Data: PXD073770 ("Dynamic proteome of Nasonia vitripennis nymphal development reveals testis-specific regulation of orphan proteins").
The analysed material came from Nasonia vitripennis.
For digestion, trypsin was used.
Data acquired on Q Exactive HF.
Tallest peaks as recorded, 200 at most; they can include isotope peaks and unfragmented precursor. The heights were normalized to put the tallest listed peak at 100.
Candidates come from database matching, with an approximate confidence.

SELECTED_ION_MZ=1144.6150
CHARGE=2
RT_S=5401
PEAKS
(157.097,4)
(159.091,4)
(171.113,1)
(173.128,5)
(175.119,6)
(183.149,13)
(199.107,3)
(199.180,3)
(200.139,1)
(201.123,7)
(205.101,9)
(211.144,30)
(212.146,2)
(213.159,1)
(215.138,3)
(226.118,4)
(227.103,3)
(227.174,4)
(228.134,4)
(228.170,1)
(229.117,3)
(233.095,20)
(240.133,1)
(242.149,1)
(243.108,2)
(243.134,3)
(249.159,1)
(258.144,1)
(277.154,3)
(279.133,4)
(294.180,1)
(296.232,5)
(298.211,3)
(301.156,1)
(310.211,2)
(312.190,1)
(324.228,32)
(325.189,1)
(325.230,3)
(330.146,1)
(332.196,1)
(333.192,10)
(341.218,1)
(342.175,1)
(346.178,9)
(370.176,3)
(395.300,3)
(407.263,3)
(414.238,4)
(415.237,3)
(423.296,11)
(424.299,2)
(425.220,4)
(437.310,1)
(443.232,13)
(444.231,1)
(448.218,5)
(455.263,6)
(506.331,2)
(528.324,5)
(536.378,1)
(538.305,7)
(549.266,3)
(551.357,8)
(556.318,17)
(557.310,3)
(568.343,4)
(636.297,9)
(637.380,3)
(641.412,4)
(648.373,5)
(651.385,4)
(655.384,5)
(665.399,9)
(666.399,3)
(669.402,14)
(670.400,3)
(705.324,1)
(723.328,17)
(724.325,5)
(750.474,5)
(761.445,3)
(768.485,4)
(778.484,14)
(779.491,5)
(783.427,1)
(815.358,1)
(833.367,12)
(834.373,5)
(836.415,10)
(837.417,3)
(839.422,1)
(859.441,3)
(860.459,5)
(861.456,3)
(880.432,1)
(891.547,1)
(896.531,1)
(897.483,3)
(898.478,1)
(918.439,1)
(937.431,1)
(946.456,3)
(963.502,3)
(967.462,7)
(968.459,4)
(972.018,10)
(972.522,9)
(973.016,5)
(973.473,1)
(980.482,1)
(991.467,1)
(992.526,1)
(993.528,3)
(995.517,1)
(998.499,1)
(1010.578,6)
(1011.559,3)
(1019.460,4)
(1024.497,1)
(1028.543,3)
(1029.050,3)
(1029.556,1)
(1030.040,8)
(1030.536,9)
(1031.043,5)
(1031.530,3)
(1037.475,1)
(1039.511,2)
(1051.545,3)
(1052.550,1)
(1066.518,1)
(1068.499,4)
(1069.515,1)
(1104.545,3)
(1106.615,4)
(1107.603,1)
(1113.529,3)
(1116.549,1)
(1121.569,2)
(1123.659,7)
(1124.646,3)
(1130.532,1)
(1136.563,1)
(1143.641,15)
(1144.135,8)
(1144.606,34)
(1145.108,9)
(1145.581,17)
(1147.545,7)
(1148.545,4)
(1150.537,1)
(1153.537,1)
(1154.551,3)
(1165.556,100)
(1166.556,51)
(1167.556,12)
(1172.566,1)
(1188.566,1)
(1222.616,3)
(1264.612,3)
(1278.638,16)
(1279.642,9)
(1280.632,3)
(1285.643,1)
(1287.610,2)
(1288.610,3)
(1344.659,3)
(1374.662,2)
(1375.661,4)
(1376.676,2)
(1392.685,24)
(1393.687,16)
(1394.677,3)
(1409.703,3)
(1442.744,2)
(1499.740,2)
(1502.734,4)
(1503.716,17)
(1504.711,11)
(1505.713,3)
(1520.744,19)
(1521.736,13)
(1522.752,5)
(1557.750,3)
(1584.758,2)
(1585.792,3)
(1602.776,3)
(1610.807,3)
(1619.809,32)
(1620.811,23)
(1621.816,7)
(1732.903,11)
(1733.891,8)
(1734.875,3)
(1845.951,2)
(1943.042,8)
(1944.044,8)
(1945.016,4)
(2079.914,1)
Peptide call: TMLPLIVQNIPTMLSSTDWK, probability 90%
Modifications: none
Theoretical neutral mass: 2287.1956 Da
Error: +8.7 ppm
From protein: TOG domain-containing protein (100114314, A0A7M7G908)
Location: 353-372
Organism: Nasonia vitripennis
Order taken from the database: T1-M2, W19-K20
Annotation: immonium W 159.091, int. PT-CO 171.113, int. LS-CO 173.128, int. LP-CO 183.149, int. PT 199.107, int. LI-CO 199.180, int. VQ-CO 200.139, int. LS 201.123, a2 205.101, int. LP 211.144, int. LP 13C 212.146, int. IV 213.159, int. LI 227.174, int. VQ 228.134, b2 233.095, int. QN 243.108, int. IPT-H2O 294.180, int. IPT 312.190, int. LPL 324.228, int. NIP 325.189, int. LPL 13C 325.230, int. PTM 330.146, y2 333.192, int. IVQ 341.218, int. VQN 342.175, b3 346.178, a4 415.237, int. PLIV 423.296, int. PLIV 13C 424.299, b4-H2O 425.220, int. LPLI 437.310, b4 443.232, b4 13C 444.231, y3 448.218, int. IVQN 455.263, a5 528.324, b5-H2O 538.305, y4 549.266, int. PLIVQ 551.357, b5 556.318, y5 636.297, b6-H2O 651.385, int. PLIVQN 665.399, int. PLIVQN 13C 666.399, b6 669.402, b6 13C 670.400, y6-H2O 705.324, y6 723.328, y6 13C 724.325, y7 836.415, y7 13C 837.417, b8 896.531, y17-NH3++ 963.502, y8 967.462, y8 13C 968.459, y17++ 972.018, y17++ 13C 972.522, y17++ 13C2 973.016, b9-NH3 993.528, b9 1010.578, y18++ 1028.543, y18++ 13C 1029.050, y18++ 13C2 1029.556, y9 1068.499, b10-NH3 1106.615, b10 1123.659, p++ 1144.606, p++ 13C 1145.108, y10-H2O 1147.545, y10-H2O 13C 1148.545, y10 1165.556, y10 13C 1166.556, y10 13C2 1167.556, y11 1278.638, y11 13C 1279.642, y12-H2O 1374.662, y12-NH3 1375.661, y12-NH3 13C 1376.676, y12 1392.685, y12 13C 1393.687, y13-H2O 1502.734, y13-NH3 1503.716, y13-NH3 13C 1504.711, y13-NH3 13C2 1505.713, y13 1520.744, y13 13C 1521.736, y13 13C2 1522.752, y14-NH3 1602.776, y14 1619.809, y14 13C 1620.811, y14 13C2 1621.816, y15 1732.903, y16 1845.951, y17 1943.042, y17 13C 1944.044